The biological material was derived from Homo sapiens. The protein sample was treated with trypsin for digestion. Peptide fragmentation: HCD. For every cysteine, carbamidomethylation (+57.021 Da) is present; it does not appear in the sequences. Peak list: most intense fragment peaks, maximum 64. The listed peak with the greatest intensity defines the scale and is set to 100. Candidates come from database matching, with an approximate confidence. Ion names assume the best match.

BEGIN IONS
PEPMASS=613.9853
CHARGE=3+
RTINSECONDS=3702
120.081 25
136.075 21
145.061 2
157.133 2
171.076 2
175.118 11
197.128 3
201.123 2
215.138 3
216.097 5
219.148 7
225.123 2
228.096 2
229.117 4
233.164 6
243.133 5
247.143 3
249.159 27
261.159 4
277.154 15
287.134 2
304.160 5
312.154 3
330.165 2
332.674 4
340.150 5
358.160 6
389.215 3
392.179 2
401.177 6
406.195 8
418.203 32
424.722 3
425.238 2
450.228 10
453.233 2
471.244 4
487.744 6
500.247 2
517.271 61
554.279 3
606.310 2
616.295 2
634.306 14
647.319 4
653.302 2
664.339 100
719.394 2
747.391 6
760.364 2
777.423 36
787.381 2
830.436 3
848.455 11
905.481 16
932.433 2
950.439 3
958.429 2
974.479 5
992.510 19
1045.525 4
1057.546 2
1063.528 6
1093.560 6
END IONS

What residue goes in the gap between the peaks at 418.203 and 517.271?
The step is 99.068; valine (V) has residue mass 99.068 and matches it.

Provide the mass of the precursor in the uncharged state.
1838.934 Da, which is the difference m/z − 1.00728 multiplied by 3.

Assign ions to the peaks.
y1 +R 175.118, y2 +E 304.160, y3 +N 418.203, y4 +V 517.271, y5 +F 664.339, y5^2 332.674, y6 +L 777.423, y6^2 389.215, y8 +GA 905.481, y10 +TS 1093.560, b2 +YL 277.154, b3 +E 406.195, b5 +LD 634.306, b6 +L 747.391, b10 1063.528, y2-NH3 287.134, y3-NH3 401.177, y4-NH3 500.247, y5-NH3 647.319, b5-H2O 616.295, b9-H2O 974.479, b10-H2O 1045.525, a2 249.159, a5 606.310, a6 719.394, SG internal 145.061, LT-H2O internal 197.128, LD-CO internal 201.123, LT internal 215.138, SGA internal 216.097, FV-CO internal 219.148, LE-H2O internal 225.123, LD internal 229.117, LF-CO internal 233.164, LE internal 243.133, FV internal 247.143, LF internal 261.159, DLT-H2O internal 312.154, DLT internal 330.165, ELD-H2O internal 340.150, ELD internal 358.160, LELD internal 471.244, immonium F 120.081, immonium Y 136.075

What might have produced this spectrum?
YLELDLTSGALFVNER (prob. 99%)